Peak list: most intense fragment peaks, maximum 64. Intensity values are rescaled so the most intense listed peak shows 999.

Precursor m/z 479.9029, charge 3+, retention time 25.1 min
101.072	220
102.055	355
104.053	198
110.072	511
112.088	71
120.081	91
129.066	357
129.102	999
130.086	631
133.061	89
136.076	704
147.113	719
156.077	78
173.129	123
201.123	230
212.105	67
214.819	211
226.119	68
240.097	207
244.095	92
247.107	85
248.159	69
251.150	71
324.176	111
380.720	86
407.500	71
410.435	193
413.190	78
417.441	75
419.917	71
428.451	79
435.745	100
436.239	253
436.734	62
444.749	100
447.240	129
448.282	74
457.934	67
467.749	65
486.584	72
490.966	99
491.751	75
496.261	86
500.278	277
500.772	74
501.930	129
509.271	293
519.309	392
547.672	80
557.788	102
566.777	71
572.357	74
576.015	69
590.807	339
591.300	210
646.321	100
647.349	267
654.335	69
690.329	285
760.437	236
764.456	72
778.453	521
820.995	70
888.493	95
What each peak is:
- 101.07: imm(Q)
- 102.06: a1
- 112.09: imm(R-NH3)
- 129.10: y1-H2O
- 130.09: y1-NH3
- 136.08: imm(Y)
- 147.11: y1
- 240.10: b2-H2O
- 324.18: y5 2+
- 380.72: y6 2+
- 435.75: y7-H2O 2+
- 436.24: y7-NH3 2+
- 444.75: y7 2+
- 509.27: y8 2+
- 590.81: y9 2+
- 646.32: y10-NH3 2+
- 647.35: y5
- 760.44: y6
- 888.49: y7
Possible identities:
* EQYEQLSQREK | 99%
Modifications: none | Formula: C60H96N18O23 | Theoretical neutral mass: 1436.6896 Da | Intensity explained: 49% | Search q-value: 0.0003 | Taxon: Mus musculus

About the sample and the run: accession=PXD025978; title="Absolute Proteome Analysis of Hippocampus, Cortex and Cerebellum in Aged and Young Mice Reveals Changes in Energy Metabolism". Sample organism: Mus musculus. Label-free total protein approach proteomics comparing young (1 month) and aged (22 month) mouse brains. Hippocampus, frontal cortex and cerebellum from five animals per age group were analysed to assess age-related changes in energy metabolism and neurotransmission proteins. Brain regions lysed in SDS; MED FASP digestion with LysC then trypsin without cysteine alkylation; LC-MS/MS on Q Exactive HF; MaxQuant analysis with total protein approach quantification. Sample conditions: strain: C57BL/10J; extract: SDS lysate, MED FASP LysC and trypsin digest. The digesting enzyme was trypsin. Precursors were fragmented using HCD; instrument: Q Exactive HF.